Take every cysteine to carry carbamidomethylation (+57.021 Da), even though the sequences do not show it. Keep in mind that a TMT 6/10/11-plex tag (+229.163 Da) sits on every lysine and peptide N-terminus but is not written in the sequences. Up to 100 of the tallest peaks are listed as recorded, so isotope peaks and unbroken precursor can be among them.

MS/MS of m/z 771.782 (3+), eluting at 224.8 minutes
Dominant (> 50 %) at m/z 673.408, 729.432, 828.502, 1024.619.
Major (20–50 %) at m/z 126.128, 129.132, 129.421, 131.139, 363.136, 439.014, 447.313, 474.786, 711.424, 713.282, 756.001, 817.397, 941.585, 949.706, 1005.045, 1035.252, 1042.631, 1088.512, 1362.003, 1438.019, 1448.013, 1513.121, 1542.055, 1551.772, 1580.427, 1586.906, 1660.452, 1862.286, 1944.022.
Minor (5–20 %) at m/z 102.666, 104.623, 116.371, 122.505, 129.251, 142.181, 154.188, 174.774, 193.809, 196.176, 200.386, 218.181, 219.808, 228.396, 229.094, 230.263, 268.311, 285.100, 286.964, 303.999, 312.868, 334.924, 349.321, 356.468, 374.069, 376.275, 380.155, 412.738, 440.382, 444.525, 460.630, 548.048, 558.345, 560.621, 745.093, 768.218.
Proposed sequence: AIVESVITIIEENPEAK
Reliability: fairly confident, 90%
Formula: C98[13C]8H179N21[15N]2O33; Monoisotopic mass: 2312.3245 Da; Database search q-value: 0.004; Taxon: Mytilus galloprovincialis
Fragment matches: {"376.275": "y1", "447.313": "y2", "673.408": "y4", "729.432": "b5", "828.502": "b6", "941.585": "b7", "1042.631": "b8", "558.345": "y3-H2O", "711.424": "b5-H2O", "1024.619": "b8-H2O", "126.128": "tag reporter", "129.132": "tag reporter", "131.139": "tag reporter"}

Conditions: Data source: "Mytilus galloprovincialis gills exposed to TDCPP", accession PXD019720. Organism of origin: Mytilus galloprovincialis. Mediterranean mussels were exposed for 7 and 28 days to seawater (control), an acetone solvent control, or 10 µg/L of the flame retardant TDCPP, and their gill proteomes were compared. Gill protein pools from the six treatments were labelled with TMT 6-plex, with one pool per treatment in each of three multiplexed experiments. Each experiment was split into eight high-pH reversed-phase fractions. Sample conditions: run type: fraction series; material: gills; mixed conditions: control, solvent control (acetone) and TDCPP 10 µg/L at 7 and 28 days; extract: high pH reversed-phase peptide fraction; fraction: fraction 4. Proteins were digested with trypsin. Analysis was carried out on LTQ Orbitrap Elite.